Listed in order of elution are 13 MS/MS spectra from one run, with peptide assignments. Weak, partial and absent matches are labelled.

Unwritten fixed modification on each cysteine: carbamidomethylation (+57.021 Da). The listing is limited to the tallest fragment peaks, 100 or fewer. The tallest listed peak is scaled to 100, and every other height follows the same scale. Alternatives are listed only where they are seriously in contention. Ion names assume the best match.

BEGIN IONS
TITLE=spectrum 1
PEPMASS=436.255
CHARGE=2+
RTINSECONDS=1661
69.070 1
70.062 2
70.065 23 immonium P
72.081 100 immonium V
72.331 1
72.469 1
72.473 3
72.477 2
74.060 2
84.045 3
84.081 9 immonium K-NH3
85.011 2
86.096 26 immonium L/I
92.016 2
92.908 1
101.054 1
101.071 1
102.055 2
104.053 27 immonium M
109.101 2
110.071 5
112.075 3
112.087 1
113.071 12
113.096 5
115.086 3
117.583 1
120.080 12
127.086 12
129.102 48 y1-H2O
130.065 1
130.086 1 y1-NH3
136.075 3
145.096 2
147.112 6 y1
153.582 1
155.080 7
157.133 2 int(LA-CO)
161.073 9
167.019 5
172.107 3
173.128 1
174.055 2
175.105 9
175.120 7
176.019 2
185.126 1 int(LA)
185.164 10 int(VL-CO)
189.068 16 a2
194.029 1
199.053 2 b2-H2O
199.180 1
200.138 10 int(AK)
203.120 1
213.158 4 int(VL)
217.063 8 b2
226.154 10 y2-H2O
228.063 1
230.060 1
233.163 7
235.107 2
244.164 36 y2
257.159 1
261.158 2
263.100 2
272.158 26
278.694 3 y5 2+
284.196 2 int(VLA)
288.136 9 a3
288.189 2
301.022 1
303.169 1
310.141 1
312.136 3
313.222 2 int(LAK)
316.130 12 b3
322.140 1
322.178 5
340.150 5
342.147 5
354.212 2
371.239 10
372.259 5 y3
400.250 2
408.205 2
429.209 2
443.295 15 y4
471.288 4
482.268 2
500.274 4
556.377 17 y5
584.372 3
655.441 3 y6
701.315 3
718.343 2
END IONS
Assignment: [Formyl]-GMVLAKPK
Confidence: 85%
Not ruled out: another sequence or form, 15%
Neutral mass: 870.495 Da
Stretches of unproven order: G1-M2

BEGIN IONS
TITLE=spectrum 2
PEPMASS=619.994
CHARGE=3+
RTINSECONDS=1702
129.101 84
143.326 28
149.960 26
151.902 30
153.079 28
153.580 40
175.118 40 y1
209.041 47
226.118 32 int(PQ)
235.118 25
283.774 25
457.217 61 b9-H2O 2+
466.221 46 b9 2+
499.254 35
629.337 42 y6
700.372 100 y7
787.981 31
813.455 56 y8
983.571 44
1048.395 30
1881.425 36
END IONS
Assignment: EQVHAATHGLIAASPQAR selected as M+1
Confidence: 90%
Neutral mass: 1856.960 Da (M+1 peak)
Stretches of unproven order: E1-G9, A13-A17

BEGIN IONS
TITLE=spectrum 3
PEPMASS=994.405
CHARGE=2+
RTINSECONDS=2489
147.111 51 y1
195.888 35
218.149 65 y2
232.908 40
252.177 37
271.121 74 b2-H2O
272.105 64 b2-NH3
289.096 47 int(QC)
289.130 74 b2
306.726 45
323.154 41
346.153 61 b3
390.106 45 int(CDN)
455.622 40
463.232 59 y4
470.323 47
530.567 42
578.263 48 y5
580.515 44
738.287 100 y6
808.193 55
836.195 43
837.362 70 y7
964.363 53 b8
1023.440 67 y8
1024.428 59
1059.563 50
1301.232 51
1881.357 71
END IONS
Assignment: CKGCAQCVWVCDNMAK selected as M+1
Confidence: 99%
Neutral mass: 1986.795 Da (M+1 peak)
Stretches of unproven order: C1-K2, C4-V8, N13-M14

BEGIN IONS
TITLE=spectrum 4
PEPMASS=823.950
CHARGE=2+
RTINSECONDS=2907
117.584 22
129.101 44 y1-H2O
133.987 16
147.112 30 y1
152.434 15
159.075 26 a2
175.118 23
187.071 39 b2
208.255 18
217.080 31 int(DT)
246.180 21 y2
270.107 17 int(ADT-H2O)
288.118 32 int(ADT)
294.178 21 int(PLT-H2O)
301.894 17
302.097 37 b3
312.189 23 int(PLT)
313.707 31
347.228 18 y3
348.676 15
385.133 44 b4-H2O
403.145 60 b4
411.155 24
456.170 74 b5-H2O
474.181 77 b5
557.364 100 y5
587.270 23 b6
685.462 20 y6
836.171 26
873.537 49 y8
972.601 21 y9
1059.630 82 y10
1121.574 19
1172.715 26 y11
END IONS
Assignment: DADTAISVSTKPLTVK selected as M+1
Confidence: 99%
Neutral mass: 1645.885 Da (M+1 peak)
Stretches of unproven order: D1-A2, S9-T10, P12-L13

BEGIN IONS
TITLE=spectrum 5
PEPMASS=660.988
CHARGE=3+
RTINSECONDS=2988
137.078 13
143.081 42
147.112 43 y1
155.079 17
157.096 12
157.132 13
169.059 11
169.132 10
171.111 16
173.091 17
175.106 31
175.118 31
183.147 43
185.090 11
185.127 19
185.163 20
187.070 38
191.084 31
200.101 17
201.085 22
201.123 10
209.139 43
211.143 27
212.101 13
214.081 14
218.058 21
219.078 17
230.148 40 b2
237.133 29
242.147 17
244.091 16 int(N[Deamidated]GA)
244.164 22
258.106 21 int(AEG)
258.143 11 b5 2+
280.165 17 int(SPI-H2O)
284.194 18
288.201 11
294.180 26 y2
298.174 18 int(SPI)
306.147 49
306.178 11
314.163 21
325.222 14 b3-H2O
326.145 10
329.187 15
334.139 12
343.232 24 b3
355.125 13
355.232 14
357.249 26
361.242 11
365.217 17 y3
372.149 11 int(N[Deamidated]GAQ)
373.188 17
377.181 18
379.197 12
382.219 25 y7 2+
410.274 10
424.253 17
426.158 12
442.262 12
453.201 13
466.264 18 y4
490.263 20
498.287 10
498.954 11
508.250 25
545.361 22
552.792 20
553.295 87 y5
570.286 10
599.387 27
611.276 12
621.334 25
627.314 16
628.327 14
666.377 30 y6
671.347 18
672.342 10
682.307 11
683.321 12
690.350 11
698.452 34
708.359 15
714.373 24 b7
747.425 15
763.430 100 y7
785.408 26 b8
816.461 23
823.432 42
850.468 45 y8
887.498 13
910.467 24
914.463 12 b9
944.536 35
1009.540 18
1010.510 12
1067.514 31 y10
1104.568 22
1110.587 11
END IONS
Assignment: TKIN[Deamidated]GAQAEGCSPISTAFK
Confidence: 90%
Neutral mass: 1979.942 Da
Stretches of unproven order: T1-K2, N4-G5, A6-Q7, G10-C11

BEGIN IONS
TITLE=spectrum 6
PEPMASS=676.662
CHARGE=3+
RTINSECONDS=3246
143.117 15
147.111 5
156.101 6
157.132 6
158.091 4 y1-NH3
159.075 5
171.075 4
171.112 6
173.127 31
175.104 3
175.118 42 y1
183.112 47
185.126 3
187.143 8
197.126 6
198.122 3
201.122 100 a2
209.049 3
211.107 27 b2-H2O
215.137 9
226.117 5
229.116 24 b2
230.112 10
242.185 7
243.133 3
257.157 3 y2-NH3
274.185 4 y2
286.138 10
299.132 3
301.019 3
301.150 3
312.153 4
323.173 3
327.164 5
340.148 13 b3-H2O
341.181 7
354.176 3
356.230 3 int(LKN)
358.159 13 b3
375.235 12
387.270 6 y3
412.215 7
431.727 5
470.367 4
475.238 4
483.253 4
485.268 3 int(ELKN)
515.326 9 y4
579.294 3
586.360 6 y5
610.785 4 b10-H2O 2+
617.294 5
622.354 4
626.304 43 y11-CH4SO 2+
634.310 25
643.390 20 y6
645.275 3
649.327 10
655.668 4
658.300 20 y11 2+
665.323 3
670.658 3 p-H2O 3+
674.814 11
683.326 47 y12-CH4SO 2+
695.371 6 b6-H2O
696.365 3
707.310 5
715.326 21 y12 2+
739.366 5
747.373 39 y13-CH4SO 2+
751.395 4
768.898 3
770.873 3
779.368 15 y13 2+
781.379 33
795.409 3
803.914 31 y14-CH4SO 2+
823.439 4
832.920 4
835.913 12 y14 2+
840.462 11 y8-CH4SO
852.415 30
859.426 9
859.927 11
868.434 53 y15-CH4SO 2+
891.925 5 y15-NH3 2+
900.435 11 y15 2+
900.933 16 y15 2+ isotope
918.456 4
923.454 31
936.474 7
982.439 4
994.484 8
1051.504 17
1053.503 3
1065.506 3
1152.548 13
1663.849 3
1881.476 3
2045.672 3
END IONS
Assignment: EVELKNPYENM[Oxidation]GAQLVR, carrying a sodium ion in place of a proton (+21.982 Da) at an undetermined site
Confidence: 90%
Neutral mass: 2026.964 Da

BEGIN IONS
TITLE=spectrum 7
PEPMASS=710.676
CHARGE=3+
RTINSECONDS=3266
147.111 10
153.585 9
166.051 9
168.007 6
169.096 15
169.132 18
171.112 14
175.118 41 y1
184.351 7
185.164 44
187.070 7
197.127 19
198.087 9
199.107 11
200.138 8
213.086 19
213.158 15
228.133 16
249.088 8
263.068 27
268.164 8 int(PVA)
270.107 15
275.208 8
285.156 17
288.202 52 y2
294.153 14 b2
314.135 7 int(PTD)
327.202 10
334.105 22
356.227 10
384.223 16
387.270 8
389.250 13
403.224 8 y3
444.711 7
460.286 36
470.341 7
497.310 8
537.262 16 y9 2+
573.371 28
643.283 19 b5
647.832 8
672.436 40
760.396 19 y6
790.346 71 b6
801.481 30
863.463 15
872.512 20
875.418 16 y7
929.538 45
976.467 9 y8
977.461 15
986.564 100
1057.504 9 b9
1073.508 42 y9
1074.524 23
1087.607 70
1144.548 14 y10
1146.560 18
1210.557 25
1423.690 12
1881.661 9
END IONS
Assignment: HK[Formyl]EGYFPVAPTDTQQDIR
Confidence: 70%
Not ruled out: [Formyl]-HKEGYFPVAPTDTQQDIR, 15%
The peaks do not settle the modification site.
Neutral mass: 2129.006 Da

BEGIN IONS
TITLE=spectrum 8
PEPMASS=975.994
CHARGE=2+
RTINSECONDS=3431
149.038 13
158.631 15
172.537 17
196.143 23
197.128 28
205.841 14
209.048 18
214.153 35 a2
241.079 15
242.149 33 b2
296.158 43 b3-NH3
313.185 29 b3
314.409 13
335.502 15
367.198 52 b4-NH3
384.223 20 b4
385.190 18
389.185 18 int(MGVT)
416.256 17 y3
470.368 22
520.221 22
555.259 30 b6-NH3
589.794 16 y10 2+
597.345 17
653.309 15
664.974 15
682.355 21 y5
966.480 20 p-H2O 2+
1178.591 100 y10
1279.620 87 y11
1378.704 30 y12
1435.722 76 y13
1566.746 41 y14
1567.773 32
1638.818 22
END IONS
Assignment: QIAAMGVTPEQAAHEIQR selected as M+1
Confidence: 99%
Neutral mass: 1949.973 Da (M+1 peak)
Stretches of unproven order: Q1-I2, P9-A13, H14-E15, I16-R18

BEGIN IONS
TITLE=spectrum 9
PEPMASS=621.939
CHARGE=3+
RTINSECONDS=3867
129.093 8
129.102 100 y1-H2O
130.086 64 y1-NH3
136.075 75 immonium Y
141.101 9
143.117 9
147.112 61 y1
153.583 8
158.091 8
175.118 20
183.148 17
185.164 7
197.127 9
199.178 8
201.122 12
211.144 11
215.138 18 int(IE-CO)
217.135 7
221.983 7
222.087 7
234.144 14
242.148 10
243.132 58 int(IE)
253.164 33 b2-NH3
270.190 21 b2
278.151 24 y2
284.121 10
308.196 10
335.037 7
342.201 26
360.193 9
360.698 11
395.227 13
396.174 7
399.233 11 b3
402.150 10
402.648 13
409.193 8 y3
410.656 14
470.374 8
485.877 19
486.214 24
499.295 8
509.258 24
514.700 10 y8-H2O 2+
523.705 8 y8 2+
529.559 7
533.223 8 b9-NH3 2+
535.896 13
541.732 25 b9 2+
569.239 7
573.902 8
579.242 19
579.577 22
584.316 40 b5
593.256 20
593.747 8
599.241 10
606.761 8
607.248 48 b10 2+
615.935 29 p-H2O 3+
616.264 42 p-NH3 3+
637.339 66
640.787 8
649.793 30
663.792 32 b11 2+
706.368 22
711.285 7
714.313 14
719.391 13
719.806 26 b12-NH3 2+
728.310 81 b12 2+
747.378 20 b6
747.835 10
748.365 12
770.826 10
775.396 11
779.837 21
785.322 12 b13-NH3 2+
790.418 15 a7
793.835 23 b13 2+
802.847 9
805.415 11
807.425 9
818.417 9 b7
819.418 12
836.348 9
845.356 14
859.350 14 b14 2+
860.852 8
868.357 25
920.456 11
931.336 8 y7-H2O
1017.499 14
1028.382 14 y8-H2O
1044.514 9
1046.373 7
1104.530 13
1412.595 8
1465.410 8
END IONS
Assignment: LREQGYAPEMIEMMK and a calcium ion in place of two protons (+37.947 Da), position not fixed by the fragments
Confidence: 90%
Neutral mass: 1862.795 Da

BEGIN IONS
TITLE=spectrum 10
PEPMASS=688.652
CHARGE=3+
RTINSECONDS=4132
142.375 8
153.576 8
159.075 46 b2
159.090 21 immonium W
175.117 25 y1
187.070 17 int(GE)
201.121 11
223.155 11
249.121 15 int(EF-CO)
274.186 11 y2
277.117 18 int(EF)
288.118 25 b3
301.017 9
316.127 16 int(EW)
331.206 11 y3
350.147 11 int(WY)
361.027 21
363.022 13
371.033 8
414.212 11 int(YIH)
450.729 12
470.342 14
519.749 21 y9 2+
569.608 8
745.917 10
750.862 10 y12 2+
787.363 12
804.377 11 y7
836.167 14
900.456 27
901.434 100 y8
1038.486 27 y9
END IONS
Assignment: TGEFEWYIHPN[Deamidated]TQEGVR
Confidence: 70%
Not ruled out: TGEFEWYIHPNTQ[Deamidated]EGVR, 25%
The peaks do not settle the modification site.
Neutral mass: 2062.934 Da

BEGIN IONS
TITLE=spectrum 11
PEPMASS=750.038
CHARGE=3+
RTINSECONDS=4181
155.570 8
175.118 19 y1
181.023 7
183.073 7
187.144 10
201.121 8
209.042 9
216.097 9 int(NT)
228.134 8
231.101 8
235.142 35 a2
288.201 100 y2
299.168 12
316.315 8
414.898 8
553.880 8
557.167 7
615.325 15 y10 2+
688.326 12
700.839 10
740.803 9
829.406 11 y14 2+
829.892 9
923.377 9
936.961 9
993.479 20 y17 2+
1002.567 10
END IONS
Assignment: VYNTIQQGDLRN[Deamidated]DVMPDLR
Confidence: 55%
Not ruled out: VYN[Deamidated]TIQQGDLRNDVMPDLR, 5%; VYNTIQQ[Deamidated]GDLRNDVMPDLR, 5%; another sequence or form, 35%
The peaks do not settle the modification site.
Neutral mass: 2247.092 Da

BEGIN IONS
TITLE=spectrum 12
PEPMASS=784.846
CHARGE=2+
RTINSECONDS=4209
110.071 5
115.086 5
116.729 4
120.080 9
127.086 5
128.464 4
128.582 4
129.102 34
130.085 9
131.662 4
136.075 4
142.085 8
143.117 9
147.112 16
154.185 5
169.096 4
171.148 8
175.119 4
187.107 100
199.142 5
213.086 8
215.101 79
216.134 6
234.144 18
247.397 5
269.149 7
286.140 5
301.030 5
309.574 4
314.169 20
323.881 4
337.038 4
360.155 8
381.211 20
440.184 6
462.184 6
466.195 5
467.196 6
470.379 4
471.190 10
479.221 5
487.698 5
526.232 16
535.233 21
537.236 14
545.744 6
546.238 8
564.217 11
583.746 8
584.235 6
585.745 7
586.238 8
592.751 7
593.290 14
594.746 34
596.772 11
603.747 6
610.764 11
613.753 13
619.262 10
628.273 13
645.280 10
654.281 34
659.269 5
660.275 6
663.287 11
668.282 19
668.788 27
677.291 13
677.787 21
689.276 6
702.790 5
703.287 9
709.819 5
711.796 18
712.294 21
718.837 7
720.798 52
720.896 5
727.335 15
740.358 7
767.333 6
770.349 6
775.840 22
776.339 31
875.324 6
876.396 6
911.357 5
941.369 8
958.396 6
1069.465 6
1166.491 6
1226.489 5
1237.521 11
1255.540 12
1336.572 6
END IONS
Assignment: no peptide assigned
Neutral mass: 1567.677 Da

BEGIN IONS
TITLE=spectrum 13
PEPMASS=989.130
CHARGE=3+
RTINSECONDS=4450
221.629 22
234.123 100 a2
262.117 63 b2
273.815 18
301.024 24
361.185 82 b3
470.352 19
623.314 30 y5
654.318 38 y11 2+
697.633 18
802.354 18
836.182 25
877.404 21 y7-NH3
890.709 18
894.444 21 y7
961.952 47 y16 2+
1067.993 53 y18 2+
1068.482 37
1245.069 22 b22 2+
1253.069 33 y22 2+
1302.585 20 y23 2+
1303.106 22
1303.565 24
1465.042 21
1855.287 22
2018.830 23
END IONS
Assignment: NFVVGANQPDTHYVDANLDRDFSVDR selected as M+1
Confidence: 90%
Neutral mass: 2964.368 Da (M+1 peak)
Stretches of unproven order: N1-F2, G5-Q8, P9-D10, T11-D15, A16-D19, R20-D21, S23-R26

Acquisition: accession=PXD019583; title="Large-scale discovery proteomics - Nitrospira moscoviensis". Sample: Nitrospira moscoviensis. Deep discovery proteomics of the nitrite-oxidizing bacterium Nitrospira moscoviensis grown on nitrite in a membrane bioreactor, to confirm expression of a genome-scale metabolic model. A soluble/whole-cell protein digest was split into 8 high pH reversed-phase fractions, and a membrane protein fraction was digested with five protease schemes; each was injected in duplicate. Sample conditions: run type: fraction series; strain: M-1; genome: NZ_CP011801.1; material: cells; medium: NOB mineral salts medium with nitrite; setting: membrane bioreactor, steady state; extract: soluble protein fraction, high pH reversed-phase fractionated; fraction: high pH fraction 4. Protein digestion was performed with trypsin. Acquisition instrument: Q Exactive.